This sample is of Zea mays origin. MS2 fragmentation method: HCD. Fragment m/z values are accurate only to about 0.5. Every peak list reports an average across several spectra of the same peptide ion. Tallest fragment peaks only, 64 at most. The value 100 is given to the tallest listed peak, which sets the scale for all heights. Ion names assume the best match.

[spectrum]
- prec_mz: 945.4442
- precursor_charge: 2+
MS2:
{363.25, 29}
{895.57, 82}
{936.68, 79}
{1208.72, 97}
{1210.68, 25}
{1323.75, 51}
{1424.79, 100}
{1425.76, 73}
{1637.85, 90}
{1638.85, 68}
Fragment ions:
363.25,y3
895.57,y7
1208.72,y10
1323.75,y11
1424.79,y12
1637.85,y15
1210.68,b12
936.68,prec-18^2+
1425.76,y12 isotope
1638.85,y15 isotope
Proposed sequence: HDGGVTDLSISQWMSTR
Confidence: strong
Other contenders: nothing close
PTMs: none | Theoretical neutral mass: 1888.8738 Da | Explained intensity: 100%